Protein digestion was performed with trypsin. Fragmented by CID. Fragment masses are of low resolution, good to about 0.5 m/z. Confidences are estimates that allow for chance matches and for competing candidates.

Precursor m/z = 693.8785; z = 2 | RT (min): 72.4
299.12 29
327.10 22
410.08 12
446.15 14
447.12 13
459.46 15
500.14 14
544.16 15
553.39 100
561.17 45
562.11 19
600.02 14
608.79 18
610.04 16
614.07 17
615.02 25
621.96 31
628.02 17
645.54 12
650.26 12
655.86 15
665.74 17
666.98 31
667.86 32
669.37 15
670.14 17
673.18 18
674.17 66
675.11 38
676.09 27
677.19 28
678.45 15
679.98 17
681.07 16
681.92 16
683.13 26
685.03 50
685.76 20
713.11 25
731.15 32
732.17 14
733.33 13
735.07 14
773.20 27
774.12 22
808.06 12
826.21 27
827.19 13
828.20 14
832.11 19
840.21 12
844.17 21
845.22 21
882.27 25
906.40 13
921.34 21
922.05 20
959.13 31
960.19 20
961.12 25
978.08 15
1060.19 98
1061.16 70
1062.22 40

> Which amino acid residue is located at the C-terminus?
The residue is lysine (K).

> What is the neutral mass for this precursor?
1385.742 Da, from (m/z − 1.00728) × 2.

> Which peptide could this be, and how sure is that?
GLGVTDAVLDALDK (0.99)

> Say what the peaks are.
327.10  b4+
410.08  b5-H2O+
446.15  y4+
561.17  y5+
562.11  y5+ M+1
608.79  y12++
614.07  b7+
674.17  y6+
675.11  y6+ M+1
685.03  precursor-H2O++
713.11  b8+
773.20  y7+
826.21  b9+
827.19  b9+ M+1
844.17  y8+
959.13  y9+
960.19  y9+ M+1
1060.19  y10+
1061.16  y10+ M+1

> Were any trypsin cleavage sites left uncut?
The peptide contains none.

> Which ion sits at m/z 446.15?
The peak at m/z 446.15 is assigned to y4+, which represents the last 4 residues (ALDK), charge 1+.

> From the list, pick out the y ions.
y4, y5, y6, y7, y8, y9, y10 and y12.